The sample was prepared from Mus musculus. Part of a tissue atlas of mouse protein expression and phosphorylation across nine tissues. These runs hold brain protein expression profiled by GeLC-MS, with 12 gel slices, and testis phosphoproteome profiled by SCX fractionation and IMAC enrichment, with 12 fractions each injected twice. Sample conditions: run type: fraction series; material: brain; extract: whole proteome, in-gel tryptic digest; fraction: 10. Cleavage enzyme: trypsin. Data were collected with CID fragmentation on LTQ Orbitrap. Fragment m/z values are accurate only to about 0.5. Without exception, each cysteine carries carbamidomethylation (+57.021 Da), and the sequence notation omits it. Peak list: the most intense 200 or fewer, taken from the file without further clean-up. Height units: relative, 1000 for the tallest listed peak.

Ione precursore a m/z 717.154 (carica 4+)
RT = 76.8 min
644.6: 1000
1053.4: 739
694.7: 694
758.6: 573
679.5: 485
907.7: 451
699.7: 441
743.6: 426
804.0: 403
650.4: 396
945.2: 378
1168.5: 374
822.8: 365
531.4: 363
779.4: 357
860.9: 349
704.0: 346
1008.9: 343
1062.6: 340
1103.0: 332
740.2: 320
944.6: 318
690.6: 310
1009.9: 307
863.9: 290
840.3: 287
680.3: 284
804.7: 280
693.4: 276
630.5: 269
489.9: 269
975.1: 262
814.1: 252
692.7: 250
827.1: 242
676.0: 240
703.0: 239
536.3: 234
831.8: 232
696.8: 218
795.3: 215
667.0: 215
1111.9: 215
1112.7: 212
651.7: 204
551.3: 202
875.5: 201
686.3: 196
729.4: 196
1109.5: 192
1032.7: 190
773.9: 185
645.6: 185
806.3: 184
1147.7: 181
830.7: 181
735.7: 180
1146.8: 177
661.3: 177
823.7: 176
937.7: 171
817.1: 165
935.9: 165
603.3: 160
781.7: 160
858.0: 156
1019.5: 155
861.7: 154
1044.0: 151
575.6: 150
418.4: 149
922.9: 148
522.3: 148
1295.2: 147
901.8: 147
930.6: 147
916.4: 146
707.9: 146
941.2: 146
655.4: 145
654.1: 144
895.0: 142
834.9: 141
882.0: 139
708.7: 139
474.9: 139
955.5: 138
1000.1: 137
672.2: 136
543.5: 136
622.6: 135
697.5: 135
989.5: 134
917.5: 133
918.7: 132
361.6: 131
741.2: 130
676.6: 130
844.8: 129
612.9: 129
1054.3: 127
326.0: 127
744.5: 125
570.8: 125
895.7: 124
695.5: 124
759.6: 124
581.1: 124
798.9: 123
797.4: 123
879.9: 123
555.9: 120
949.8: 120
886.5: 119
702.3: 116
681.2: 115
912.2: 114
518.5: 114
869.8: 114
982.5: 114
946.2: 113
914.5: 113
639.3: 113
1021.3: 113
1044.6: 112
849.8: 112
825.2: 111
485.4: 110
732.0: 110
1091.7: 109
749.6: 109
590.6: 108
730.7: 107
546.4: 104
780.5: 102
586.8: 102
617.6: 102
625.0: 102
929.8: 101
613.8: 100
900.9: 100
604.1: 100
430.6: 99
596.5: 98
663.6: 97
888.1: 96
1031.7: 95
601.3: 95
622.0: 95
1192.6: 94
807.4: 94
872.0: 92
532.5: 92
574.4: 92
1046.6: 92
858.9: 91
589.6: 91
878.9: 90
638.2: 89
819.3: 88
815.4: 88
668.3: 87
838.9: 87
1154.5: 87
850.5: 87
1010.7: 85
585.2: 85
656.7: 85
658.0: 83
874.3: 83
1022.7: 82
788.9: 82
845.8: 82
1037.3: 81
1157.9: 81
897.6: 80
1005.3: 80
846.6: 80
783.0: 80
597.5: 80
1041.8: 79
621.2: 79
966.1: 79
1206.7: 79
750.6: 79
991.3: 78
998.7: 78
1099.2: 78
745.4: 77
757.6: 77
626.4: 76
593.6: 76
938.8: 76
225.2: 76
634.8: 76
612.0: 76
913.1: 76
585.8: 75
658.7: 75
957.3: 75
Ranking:
  KVPILVAQEGDSLQQLNDSSVIISALK (firm, 99%)
Modified residues: none
Elemental formula: C126H217N33O42
Matched intensity: 22%
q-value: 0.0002
From protein: Prostaglandin E synthase 2 (Ptges2, Q8BWM0)
Residues: 146-172
Species: Mus musculus
Precursor neutral mass: 2864.587 Da
Peaks accounted for: 418.4 y4 | 531.4 y5 | 644.6 y6 | 743.6 y7 | 830.7 y8 | 1032.7 y10 | 1146.8 y11 | 694.7 y13++ | 758.6 y14++ | 944.6 y18++ | 1008.9 y19++ | 650.4 b6 | 676.0 b13++ | 740.2 b14++ | 804.0 b15++ | 860.9 b16++ | 975.1 b18++ | 1111.9 b21++ | 1168.5 b22++ | 626.4 y6-H2O | 966.1 b18-H2O++ | 532.5 y5 13C | 645.6 y6 13C | 744.5 y7 13C